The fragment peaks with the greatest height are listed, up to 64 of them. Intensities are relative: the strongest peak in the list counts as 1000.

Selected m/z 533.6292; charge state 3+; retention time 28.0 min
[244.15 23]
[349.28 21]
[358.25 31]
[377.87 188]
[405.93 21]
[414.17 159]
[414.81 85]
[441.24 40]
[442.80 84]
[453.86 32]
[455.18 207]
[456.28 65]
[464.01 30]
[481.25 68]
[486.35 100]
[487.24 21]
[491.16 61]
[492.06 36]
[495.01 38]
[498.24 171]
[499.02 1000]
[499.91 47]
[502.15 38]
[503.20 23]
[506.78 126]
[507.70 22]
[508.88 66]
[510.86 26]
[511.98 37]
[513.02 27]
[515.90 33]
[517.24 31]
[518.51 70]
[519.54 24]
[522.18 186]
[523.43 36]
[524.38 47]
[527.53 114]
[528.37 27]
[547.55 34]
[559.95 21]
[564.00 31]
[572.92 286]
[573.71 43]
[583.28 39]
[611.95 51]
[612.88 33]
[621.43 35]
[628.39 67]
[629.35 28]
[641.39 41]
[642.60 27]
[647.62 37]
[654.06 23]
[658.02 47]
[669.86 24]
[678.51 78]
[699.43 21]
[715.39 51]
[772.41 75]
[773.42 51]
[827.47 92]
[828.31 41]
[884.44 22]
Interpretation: KGVPVFSGPFQPNPK [high]
Modifications: none
Formula: C76H115N19O19
Theoretical neutral mass: 1597.8617 Da
Mass error: +2.6 ppm
Explained intensity: 36%
Observed mass: 1597.866 Da
Interpreted peaks: y2 (244.15), b8-H2O^2+ (377.87), y7^2+ (414.17), y8^2+ (442.80), y4 (455.18), y4 iso1 (456.28), b5 (481.25), y9^2+ (486.35), prec-H2O^3+ (527.53), b11^2+ (572.92), y5 (583.28), b6 (628.39), b6 iso1 (629.35), b7 (715.39), b8 (772.41), y7 (827.47), y7 iso1 (828.31), y8 (884.44)

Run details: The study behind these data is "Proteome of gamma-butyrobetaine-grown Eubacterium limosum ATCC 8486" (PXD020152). Material from Eubacterium limosum was analysed. Experimental condition: strain: ATCC 8486; genome: CP019962.1; material: cells; treatment: gamma-butyrobetaine as growth substrate; dose: 50 mM; medium: defined anaerobic low salt medium. The protease used was trypsin. Mass spectrometer used: Orbitrap Fusion. Fragment m/z values are accurate only to about 0.5.